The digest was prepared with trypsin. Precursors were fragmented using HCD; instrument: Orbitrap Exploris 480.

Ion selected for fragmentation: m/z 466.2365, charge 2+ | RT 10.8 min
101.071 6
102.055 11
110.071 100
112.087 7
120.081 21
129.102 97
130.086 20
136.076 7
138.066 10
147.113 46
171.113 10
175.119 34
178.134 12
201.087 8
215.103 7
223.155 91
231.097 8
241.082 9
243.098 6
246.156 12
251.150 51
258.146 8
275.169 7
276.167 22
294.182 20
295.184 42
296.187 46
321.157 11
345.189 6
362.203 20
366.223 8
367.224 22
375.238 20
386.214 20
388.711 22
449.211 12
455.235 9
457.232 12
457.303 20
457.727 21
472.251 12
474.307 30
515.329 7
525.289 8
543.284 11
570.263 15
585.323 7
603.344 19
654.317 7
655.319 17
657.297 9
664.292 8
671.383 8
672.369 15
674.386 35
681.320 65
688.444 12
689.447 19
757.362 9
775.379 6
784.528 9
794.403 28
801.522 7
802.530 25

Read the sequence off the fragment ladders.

Given a precursor m/z of 466.2365 and a charge of 2+, the neutral mass equals 930.458 Da.

Reading from the C-terminal end, the y series starts at water plus a proton (19.018):
y1 147.113: +128.095 = K
y2 275.169: +128.056 = Q
y3 362.203: +87.034 = S
y? 681.320: +319.117 = a gap (residues unknown)
y? 794.403: +113.083 = L/I
What is left from the last y ion to MH+: 137.06 = H

b ions in order from the N-terminus, measured from a proton (1.007):
b2 251.150: +250.143 = possibly H + L/I
b4 455.235: +204.085 = possibly F + G
b5 570.263: +115.028 = D
b6 657.297: +87.034 = S
End of the b ladder to MH+ - H2O: 256.16 = possibly K + Q

Partial sequence: HL<gap 204.085>DSQK. L is written for L/I.

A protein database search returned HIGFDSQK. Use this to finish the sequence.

- GF: calculated 204.090, observed 204.085
Calculated mass 930.456 Da; observed 930.458 Da.

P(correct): 99%
Peak labels: 147.11 -> y_1 | 275.17 -> y_2 | 362.20 -> y_3 | 681.32 -> y_6 | 794.40 -> y_7 | 251.15 -> b_2 | 455.24 -> b_4 | 570.26 -> b_5 | 657.30 -> b_6 | 129.10 -> y_1-H2O | 130.09 -> y_1-NH3 | 258.15 -> y_2-NH3 | 664.29 -> y_6-NH3 | 223.16 -> a_2 | 457.23 -> prec-H2O^2+ | 457.73 -> prec-NH3^2+ | 171.11 -> internal-IG | 101.07 -> immonium Q | 110.07 -> immonium H | 120.08 -> immonium F